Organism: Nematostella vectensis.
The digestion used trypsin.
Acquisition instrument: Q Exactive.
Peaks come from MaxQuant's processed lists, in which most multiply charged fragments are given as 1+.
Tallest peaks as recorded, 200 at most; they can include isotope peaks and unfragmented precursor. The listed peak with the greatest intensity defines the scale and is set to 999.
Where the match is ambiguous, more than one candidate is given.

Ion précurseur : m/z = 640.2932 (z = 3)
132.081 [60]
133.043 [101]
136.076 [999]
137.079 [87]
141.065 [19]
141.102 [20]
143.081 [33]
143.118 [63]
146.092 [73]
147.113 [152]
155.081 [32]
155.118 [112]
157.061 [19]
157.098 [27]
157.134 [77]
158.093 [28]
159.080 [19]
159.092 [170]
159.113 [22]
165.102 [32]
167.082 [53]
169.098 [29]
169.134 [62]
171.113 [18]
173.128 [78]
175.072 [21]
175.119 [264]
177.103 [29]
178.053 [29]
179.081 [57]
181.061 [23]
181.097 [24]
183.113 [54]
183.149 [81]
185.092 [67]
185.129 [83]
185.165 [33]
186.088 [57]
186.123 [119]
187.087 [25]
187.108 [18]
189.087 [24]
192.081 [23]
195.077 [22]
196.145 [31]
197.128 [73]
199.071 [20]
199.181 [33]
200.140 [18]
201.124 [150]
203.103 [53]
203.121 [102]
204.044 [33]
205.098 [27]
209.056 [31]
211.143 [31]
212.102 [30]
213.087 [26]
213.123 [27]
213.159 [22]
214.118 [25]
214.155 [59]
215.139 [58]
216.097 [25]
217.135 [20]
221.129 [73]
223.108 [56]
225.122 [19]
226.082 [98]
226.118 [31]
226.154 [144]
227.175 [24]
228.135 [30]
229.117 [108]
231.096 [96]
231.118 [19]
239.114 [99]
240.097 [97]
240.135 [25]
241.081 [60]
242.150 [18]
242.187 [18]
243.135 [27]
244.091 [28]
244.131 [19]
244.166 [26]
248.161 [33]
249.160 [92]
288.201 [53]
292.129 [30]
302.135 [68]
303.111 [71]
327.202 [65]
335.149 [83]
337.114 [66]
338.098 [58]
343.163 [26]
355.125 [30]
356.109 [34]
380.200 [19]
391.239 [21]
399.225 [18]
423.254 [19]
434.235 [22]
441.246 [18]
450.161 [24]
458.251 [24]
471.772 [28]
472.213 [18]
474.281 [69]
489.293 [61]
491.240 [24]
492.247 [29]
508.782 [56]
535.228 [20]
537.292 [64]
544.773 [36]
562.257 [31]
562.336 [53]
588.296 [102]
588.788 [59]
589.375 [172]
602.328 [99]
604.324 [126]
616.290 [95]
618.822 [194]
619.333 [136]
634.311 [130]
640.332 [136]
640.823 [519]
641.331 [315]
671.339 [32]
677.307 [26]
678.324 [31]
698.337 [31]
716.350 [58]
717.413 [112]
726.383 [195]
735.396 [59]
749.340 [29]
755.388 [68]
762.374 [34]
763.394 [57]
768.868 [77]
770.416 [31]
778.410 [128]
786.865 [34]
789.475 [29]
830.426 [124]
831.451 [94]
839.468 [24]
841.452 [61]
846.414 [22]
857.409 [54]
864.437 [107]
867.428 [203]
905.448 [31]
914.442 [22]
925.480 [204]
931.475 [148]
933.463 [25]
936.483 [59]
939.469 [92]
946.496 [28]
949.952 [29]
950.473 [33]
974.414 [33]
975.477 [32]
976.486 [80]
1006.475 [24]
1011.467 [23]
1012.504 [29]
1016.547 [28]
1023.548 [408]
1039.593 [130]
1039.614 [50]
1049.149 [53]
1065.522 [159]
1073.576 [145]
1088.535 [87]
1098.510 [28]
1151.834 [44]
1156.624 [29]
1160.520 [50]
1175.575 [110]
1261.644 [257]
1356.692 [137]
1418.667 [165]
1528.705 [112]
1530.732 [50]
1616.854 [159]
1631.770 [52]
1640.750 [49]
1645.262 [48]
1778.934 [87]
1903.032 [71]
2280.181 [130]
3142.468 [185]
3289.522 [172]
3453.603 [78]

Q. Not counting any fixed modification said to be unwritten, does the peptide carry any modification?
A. No modifications to list.

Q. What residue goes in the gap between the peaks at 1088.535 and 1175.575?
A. Taking the difference yields 87.040, in agreement with serine (S), residue mass 87.032.

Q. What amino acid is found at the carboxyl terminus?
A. Residue: lysine (K).

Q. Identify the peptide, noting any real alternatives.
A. ENEQGWSYFTDKWTK (0.99)

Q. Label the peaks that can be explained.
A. 136.076 immonium Y; 137.079 immonium Y+i; 147.113 y1; 159.092 immonium W; 216.097 a2; 226.082 b2-H2O; 244.091 b2; 248.161 y2; 355.125 b3-H2O; 356.109 b3-NH3; 492.247 int. FTDK; 544.773 y8^2; 562.336 y4; 588.296 y9^2; 778.410 y6; 925.480 y7; 1088.535 y8; 1175.575 y9; 1418.667 y11

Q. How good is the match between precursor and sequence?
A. The deviation from the calculated m/z of 640.2917 is +2.3 ppm.

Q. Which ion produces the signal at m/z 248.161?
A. The peak at m/z 248.161 comes from y2, that is, the last 2 residues (TK), charge 1+.